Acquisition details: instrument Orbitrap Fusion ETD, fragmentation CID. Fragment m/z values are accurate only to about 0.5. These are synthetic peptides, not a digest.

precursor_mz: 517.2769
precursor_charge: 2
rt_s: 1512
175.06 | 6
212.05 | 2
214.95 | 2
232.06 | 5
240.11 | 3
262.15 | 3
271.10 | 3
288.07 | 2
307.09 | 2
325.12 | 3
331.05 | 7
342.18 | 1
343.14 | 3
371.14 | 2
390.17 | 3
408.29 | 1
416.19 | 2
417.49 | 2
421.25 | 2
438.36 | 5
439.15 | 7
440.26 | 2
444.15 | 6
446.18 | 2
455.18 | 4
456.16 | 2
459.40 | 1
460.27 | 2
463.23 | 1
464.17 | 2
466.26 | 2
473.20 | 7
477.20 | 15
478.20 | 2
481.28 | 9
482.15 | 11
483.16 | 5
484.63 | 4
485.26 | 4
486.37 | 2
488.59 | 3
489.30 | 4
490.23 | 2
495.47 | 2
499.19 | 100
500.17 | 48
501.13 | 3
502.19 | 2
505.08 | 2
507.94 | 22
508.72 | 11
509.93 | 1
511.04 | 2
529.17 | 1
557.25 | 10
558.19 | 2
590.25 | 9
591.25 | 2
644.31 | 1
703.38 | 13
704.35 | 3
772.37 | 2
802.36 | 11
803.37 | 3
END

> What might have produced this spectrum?
AC[+57.0215]VLLSQSR (confidence 0.99)

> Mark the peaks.
mz,ion
175.06,y(1)
262.15,y(2)
390.17,y(3)
477.20,y(4)
590.25,y(5)
703.38,y(6)
802.36,y(7)
482.15,y(8)^2
232.06,b(2)
331.05,b(3)
444.15,b(4)
557.25,b(5)
416.19,a(4)
507.94,prec-H2O^2
478.20,y(4) M+1
558.19,b(5) M+1
591.25,y(5) M+1
704.35,y(6) M+1
803.37,y(7) M+1

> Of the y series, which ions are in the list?
y1, y2, y3, y4, y5, y6, y7 and y8.

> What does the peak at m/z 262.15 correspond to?
Identity of m/z 262.15: y(2) - the last 2 residues (SR), charge 1+.

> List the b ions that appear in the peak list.
b2, b3, b4 and b5.